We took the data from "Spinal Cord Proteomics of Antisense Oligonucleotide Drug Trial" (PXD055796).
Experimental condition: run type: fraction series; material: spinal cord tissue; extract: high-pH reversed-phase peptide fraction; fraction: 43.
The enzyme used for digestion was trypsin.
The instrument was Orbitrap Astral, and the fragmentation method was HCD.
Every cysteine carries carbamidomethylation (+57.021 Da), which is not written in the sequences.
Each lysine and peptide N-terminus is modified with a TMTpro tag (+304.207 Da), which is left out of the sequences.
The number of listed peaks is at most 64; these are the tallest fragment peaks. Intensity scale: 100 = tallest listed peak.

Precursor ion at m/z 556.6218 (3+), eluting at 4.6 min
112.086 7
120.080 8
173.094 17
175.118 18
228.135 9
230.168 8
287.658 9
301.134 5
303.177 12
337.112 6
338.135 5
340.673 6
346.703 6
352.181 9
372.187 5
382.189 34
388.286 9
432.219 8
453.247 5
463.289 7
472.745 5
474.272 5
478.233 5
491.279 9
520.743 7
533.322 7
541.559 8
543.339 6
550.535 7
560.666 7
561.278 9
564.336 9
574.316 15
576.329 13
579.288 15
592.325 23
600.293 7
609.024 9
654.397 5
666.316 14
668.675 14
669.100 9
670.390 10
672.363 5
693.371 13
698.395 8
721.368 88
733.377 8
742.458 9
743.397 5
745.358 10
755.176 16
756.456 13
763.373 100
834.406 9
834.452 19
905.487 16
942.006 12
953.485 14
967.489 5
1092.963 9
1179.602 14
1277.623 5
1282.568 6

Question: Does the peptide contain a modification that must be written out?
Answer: No.

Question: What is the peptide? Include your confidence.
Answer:
* GETELAPSFEQR - confident

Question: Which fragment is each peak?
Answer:
175.118 y1
303.177 y2
432.219 y3
579.288 y4
666.316 y5
763.373 y6
382.189 y6(2+)
834.406 y7
491.279 b2
592.325 b3
721.368 b4
834.452 b5
905.487 b6
561.278 y4-H2O
745.358 y6-H2O
574.316 b3-H2O
564.336 a3
693.371 a4
112.086 imm R-NH3
120.080 imm F